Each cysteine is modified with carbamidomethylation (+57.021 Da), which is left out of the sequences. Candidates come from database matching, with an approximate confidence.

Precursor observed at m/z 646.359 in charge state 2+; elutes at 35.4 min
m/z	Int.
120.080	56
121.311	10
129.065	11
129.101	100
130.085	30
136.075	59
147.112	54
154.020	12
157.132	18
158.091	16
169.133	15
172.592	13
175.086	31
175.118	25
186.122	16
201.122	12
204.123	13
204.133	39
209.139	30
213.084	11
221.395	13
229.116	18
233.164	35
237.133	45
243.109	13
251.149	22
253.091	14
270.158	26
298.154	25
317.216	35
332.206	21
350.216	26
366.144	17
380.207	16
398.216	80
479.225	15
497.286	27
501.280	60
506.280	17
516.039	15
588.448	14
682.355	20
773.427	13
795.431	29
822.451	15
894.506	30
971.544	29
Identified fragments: {"y1": 147.112, "y2": 204.133, "y3": 317.216, "y5": 682.355, "y6": 795.431, "y7": 894.506, "b3": 398.216, "b4": 497.286, "b6": 773.427, "y1-H2O": 129.101, "y1-NH3": 130.085, "y2-H2O": 186.122, "y4-H2O": 501.280, "b3-H2O": 380.207, "a2": 233.164, "internal-HV-CO": 209.139, "internal-HV": 237.133, "internal-LH": 251.149, "internal-LHV": 350.216, "internal-YW[Oxidation]": 366.144, "internal-IYW[Oxidation]": 479.225, "Imm-F": 120.080, "Imm-Y": 136.075}
Best hit: FLHVIYW[Oxidation]LGK
Assignment confidence: strong, 90%
Molecular formula: C66H94N14O13
Monoisotopic mass: 1290.7125 Da
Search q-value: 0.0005
Source protein: Uncharacterized protein (Fjoh_1028, A5FL55)
Residues: 229-238
Neutral mass: 1290.703 Da

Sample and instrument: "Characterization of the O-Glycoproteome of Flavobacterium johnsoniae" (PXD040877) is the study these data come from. The sample originates from Flavobacterium johnsoniae UW101. Experimental condition: strain: UW101; material: soluble fraction; extract: SDS-PAGE gel bands, trypsin digest. The digestion used trypsin. The instrument was Orbitrap Fusion Lumos.